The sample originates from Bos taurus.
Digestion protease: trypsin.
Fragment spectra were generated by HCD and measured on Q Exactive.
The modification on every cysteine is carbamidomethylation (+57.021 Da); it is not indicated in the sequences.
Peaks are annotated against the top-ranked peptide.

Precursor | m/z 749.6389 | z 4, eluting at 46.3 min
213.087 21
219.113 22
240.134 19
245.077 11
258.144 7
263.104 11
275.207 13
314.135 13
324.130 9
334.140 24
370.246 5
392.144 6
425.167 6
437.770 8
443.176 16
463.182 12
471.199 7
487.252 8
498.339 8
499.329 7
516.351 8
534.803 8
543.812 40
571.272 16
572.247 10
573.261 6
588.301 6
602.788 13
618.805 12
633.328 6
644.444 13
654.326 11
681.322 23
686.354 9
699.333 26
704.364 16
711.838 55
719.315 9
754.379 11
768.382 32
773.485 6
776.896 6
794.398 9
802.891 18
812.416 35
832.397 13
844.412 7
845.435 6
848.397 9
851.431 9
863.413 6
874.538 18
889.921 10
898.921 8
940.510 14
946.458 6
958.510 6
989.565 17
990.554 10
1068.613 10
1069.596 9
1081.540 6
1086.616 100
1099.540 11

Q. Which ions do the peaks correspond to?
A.
m/z 275.21: y2
m/z 516.35: y4
m/z 644.44: y5
m/z 773.49: y6
m/z 874.54: y7
m/z 437.77: y7^2
m/z 989.57: y8
m/z 1086.62: y9
m/z 543.81: y9^2
m/z 219.11: b2
m/z 334.14: b3
m/z 463.18: b4
m/z 704.36: b6
m/z 851.43: b7
m/z 1099.54: b9
m/z 618.81: b10^2
m/z 654.33: b11^2
m/z 711.84: b12^2
m/z 768.38: b13^2
m/z 848.40: b14^2
m/z 898.92: b15^2
m/z 498.34: y4-18
m/z 499.33: y4-17
m/z 1068.61: y9-18
m/z 1069.60: y9-17
m/z 534.80: y9-18^2
m/z 686.35: b6-18
m/z 1081.54: b9-18
m/z 889.92: b15-18^2
m/z 946.46: b16-18^2
m/z 213.09: PD internal
m/z 240.13: EK-18 internal
m/z 245.08: DE internal
m/z 258.14: EK internal
m/z 263.10: FD internal
m/z 314.14: PDT internal
m/z 324.13: HAD internal
m/z 370.25: KQI internal
m/z 392.14: FDE internal
m/z 443.18: PDTE internal
m/z 471.20: FHAD internal
m/z 487.25: TEKQ internal
m/z 571.27: PDTEK internal
m/z 699.33: PDTEKQ internal

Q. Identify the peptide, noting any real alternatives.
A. AFDEKLFTFHADICTLPDTEKQIKK
P(correct): 99%